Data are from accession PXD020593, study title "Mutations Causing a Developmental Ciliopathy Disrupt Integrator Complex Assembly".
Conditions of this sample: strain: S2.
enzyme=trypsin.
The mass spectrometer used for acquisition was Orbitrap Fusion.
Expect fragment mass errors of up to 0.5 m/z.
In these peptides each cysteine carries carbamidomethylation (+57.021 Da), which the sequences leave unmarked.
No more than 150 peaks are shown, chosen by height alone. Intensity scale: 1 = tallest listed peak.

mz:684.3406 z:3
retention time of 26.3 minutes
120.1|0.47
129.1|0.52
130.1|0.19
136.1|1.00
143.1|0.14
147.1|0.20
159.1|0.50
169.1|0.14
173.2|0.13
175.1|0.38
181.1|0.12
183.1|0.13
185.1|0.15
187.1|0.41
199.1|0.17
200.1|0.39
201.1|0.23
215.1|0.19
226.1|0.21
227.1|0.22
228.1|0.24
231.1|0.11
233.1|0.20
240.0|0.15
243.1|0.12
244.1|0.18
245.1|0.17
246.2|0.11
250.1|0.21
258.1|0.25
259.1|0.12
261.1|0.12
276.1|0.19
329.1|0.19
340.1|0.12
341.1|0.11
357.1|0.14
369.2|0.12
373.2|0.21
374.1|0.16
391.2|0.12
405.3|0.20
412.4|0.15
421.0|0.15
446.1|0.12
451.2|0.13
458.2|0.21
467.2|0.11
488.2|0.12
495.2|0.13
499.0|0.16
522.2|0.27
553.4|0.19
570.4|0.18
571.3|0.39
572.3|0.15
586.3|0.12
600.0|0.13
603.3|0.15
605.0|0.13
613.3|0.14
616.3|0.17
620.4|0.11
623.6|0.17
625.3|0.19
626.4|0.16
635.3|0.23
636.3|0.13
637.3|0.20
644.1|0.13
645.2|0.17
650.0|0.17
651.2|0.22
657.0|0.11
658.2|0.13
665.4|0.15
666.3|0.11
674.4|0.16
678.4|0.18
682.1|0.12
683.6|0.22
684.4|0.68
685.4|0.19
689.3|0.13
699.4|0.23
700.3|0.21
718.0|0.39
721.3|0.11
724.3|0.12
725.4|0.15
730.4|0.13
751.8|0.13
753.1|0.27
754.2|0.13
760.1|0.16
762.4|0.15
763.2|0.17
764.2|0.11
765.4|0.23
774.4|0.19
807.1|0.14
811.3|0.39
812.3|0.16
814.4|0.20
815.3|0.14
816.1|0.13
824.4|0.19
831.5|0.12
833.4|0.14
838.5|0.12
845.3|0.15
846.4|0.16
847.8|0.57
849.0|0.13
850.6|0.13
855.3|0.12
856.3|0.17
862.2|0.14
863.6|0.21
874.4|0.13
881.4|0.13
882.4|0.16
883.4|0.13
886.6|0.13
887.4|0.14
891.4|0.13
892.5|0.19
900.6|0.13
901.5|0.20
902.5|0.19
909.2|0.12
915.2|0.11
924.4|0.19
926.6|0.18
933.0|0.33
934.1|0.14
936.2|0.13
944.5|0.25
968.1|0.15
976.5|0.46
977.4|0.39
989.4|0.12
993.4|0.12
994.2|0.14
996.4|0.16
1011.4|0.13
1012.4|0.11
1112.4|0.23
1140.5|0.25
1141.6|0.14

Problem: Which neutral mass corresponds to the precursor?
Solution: The expression (m/z − 1.00728) × 3 evaluates to 2050.000 Da.

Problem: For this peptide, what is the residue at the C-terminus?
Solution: R = arginine.

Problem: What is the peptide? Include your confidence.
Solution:
#1 VSGLM[+15.9949]LANHTSICSLFER (confidence 99%)

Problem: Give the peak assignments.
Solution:
m/z 847.8: y14++
m/z 159.1: a2
m/z 120.1: immonium F
m/z 976.5: y17++
m/z 187.1: b2
m/z 811.3: y6
m/z 718.0: y12++
m/z 175.1: y1
m/z 933.0: y16++
m/z 1112.4: y9
m/z 651.2: y5
m/z 924.4: y7
m/z 774.4: y13++ or a8
m/z 625.3: y10++
m/z 244.1: b3
m/z 812.3: y6 M+1
m/z 357.1: b4
m/z 451.2: y3
m/z 874.4: b16++
m/z 1011.4: y8

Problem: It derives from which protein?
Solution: Tubulin gamma-1 chain (gammaTub23C, P23257, Drosophila melanogaster), residues 378 to 395.